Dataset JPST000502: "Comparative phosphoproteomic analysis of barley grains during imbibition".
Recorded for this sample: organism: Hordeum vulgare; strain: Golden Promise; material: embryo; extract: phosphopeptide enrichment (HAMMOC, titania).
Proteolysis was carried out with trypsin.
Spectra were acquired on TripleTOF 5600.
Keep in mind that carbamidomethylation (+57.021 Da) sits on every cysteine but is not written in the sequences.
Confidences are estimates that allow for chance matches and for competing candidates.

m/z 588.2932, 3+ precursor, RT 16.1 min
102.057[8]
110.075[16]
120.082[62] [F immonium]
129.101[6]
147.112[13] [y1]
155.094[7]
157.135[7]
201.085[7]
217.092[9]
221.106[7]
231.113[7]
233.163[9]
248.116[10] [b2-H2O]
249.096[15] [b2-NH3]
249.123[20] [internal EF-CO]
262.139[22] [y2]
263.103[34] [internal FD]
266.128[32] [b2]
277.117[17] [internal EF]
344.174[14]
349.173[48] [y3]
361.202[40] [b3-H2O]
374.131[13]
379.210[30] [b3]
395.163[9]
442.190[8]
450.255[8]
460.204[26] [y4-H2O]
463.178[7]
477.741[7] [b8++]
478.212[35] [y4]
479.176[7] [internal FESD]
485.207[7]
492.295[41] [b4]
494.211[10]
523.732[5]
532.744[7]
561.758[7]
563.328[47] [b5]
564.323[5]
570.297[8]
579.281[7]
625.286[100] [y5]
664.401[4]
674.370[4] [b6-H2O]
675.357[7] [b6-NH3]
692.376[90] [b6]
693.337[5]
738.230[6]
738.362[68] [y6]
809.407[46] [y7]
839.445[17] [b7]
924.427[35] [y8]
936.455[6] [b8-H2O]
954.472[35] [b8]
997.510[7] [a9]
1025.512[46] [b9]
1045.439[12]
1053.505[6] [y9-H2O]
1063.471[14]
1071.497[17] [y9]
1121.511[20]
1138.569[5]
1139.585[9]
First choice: HQLLAEFDALFESDK - 99%
Formula: C80H119N19O26; Calculated mass: 1761.8574 Da; Backbone bonds with an ion: 13 of 14; Observed mass: 1761.858 Da; Order not fixed by the main ion series: H1-Q2